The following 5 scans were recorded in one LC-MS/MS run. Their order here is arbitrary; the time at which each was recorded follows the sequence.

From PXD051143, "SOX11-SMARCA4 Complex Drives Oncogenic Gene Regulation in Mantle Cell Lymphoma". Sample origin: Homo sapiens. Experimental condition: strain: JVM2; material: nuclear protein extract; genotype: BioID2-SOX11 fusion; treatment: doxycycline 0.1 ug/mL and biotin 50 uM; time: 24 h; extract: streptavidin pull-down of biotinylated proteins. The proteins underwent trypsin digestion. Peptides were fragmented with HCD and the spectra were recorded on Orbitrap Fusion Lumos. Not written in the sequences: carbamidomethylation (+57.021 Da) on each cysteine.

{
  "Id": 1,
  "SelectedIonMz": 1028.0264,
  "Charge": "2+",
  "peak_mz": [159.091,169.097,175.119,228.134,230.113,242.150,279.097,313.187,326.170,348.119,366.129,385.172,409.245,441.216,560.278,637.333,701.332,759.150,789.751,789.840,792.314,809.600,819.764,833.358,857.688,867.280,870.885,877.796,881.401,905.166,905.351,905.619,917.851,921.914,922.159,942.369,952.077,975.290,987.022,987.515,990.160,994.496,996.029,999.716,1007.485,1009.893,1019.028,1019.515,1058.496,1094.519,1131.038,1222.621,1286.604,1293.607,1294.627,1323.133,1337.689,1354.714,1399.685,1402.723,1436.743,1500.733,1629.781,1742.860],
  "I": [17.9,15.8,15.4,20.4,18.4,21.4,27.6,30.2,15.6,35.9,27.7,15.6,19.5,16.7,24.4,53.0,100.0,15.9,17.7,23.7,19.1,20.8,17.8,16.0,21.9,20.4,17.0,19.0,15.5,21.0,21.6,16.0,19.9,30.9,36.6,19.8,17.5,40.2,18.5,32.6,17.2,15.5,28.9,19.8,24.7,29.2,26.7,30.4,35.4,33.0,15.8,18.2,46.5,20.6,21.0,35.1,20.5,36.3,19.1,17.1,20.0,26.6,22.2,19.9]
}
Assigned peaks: 441.22 (y3+ +FM(+15.99)K), 701.33 (y5+ +PY), 1058.50 (y8+ +NKD), 1286.60 (y10+ +DI), 1399.69 (y11+ +I), 1500.73 (y12+ +T), 1629.78 (y13+ +E), 1742.86 (y14+ +L), 242.15 (b2+ +QL), 313.19 (b3+ +A), 1354.71 (b12+), 637.33 (y5-CH4SO+), 994.50 (y8-CH4SO+), 1436.74 (y12-CH4SO+), 409.25 (b4-NH3+), 1337.69 (b12-NH3+), 996.03 (precursor-CH4SO++), 1019.03 (precursor-H2O++), 1019.52 (precursor-NH3++)
Putative IDs:
- QLALETIDINKDPYFM(+15.99)K (99%)
Retention time: 55.6 min

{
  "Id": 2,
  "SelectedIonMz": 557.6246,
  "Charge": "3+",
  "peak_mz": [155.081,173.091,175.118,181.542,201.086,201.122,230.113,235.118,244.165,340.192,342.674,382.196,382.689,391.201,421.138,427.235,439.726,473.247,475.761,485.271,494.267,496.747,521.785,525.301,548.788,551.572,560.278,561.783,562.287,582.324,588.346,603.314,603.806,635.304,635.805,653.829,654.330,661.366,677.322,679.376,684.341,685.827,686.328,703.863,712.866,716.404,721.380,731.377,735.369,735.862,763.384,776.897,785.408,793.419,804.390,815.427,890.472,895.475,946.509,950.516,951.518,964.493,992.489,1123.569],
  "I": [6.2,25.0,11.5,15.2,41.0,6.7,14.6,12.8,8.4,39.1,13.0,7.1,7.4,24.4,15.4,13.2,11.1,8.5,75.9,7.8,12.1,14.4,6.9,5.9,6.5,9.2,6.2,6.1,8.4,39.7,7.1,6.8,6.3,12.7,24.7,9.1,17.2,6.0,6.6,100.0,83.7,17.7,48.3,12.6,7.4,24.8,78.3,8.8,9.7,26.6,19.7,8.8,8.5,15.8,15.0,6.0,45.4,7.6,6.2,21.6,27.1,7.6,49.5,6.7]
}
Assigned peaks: 244.17 (y2+ +PK), 485.27 (y5+ +GPS), 582.32 (y6+ +P), 679.38 (y7+ +P), 340.19 (y7++), 793.42 (y8+ +N), 890.47 (y9+ +P), 494.27 (y10++ +P), 721.38 (y15++), 785.41 (y16++ +Q), 230.11 (b2+ +TQ), 473.25 (b4+ +SR), 684.34 (b7+ +PGG), 342.67 (b7++), 391.20 (b8++ +P), 439.73 (b9++ +P), 992.49 (b10+ +N), 496.75 (b10++), 661.37 (y7-H2O+), 712.87 (y15-NH3++), 776.90 (y16-NH3++), 763.38 (b8-H2O+), 382.20 (b8-H2O++), 382.69 (b8-NH3++), 964.49 (a10+), 155.08 (internal-PG), 560.28 (internal-PPNPPG)
Putative IDs:
- TQSRPGGPPNPPGPSPK (99%)
Retention time: 10.3 min

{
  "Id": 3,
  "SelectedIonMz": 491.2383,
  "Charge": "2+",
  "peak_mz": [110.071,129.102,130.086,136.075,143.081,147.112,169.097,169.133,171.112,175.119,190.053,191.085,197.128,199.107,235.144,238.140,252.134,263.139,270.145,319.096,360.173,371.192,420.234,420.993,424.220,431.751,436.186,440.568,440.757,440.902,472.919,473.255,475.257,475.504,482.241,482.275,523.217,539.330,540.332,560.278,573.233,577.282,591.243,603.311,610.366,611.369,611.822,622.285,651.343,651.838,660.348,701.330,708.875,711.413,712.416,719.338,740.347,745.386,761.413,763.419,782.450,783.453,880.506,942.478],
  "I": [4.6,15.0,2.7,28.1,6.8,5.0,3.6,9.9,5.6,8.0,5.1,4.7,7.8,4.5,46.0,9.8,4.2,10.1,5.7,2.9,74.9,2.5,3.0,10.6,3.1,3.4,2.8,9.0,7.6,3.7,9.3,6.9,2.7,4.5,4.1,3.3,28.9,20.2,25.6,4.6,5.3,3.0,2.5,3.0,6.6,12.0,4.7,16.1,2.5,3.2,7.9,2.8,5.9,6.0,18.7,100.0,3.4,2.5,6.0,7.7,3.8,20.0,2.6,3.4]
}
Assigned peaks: 147.11 (y1+ +K), 436.19 (y3+ +CE), 523.22 (y4+ +S), 622.29 (y5+ +V), 719.34 (y6+ +P), 360.17 (y6++), 263.14 (b2+ +YV), 129.10 (y1-H2O+), 130.09 (y1-NH3+), 701.33 (y6-H2O+), 235.14 (a2+), 169.13 (internal-VP-CO), 197.13 (internal-VP), 573.23 (internal-PVSCE), 136.08 (Imm-Y)
Putative IDs:
- YVPVSCEK (99%)
Another precursor seems to contribute: TPATAPVPAR, 2+, precursor 490.78. Ions: 175.12 (y1+), 199.11 (b2+), 270.15 (b3+), 371.19 (b4+), 539.33 (y5+), 610.37 (y6+), 711.41 (y7+), 782.45 (y8+)
Retention time: 10.9 min

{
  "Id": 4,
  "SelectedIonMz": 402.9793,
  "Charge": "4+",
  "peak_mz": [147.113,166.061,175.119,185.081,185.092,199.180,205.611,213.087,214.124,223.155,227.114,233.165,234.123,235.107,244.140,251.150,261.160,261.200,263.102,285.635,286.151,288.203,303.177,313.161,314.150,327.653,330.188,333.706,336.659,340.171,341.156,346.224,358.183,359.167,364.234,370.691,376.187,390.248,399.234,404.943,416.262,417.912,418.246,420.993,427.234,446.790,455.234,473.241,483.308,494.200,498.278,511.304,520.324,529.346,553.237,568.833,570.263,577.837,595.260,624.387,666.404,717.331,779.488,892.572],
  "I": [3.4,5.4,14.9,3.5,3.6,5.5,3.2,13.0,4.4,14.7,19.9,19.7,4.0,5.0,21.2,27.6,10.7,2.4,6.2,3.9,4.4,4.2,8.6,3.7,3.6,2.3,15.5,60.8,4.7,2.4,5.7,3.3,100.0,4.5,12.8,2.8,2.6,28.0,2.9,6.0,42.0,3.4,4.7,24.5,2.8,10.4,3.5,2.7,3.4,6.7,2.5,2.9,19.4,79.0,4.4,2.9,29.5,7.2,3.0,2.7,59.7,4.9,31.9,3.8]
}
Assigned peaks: 175.12 (y1+ +R), 303.18 (y2+ +Q), 416.26 (y3+ +I), 529.35 (y4+ +I), 666.40 (y5+ +H), 333.71 (y5++), 779.49 (y6+ +L), 390.25 (y6++), 892.57 (y7+ +L), 446.79 (y7++), 520.32 (y8++ +F), 577.84 (y9++ +D), 417.91 (y10+++ +P), 244.14 (b2+ +SR), 358.18 (b3+ +N), 455.23 (b4+ +P), 570.26 (b5+ +D), 285.64 (b5++), 717.33 (b6+ +F), 359.17 (b6++), 286.15 (y2-NH3+), 399.23 (y3-NH3+), 568.83 (y9-H2O++), 227.11 (b2-NH3+), 340.17 (b3-H2O+), 341.16 (b3-NH3+), 553.24 (b5-NH3+), 330.19 (a3+), 185.09 (internal-PD-CO), 213.09 (internal-PD), 223.16 (internal-LH-CO), 233.17 (internal-FL-CO), 235.11 (internal-DF-CO), 251.15 (internal-LH), 261.16 (internal-FL), 263.10 (internal-DF), 364.23 (internal-LLH), 376.19 (internal-DFL), 473.24 (internal-PDFL), 511.30 (internal-FLLH), 418.25 (y10+++ iso1)
Putative IDs:
- SRNPDFLLHIIQR (99%)
Retention time: 52.3 min

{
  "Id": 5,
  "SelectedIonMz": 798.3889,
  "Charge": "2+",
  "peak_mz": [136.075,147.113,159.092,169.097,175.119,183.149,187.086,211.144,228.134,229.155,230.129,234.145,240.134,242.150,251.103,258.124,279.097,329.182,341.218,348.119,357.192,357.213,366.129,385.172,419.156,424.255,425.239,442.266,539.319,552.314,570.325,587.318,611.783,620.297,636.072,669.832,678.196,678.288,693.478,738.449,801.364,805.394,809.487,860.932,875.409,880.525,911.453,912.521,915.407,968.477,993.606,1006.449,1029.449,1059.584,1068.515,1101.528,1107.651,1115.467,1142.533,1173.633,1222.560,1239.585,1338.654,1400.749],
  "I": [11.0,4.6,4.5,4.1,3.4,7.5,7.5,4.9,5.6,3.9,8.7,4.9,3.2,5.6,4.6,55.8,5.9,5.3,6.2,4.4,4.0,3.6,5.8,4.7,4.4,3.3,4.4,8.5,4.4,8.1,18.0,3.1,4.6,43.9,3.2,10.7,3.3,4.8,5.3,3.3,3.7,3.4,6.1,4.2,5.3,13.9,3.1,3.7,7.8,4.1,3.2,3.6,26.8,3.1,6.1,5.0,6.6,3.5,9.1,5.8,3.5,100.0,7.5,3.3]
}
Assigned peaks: 147.11 (y1+ +K), 234.15 (y2+ +S), 801.36 (y6+), 915.41 (y7+ +N), 1029.45 (y8+ +N), 1142.53 (y9+ +I), 1239.59 (y10+ +P), 620.30 (y10++), 1338.65 (y11+ +V), 669.83 (y11++), 258.12 (b2+ +AW), 357.19 (b3+ +V), 1222.56 (y10-NH3+), 611.78 (y10-NH3++), 230.13 (a2+), 183.15 (internal-PI-CO), 211.14 (internal-PI), 228.13 (internal-IN), 424.26 (internal-VPIN), 136.08 (Imm-Y), 159.09 (Imm-W)
Putative IDs:
- AWVPINNCYLMSK (99%)
Another precursor seems to contribute: LSEPKPIFFNLNIAAAKPTPPK, 3+, precursor 798.46. Ions: 341.22 (y3+), 442.27 (y4+), 539.32 (y5+), 738.45 (y7+), 809.49 (y8+), 880.53 (y9+), 912.52 (b8+), 993.61 (y10+), 1059.58 (b9+), 1107.65 (y11+), 1173.63 (b10+), 1400.75 (b12+)
Retention time: 57.5 min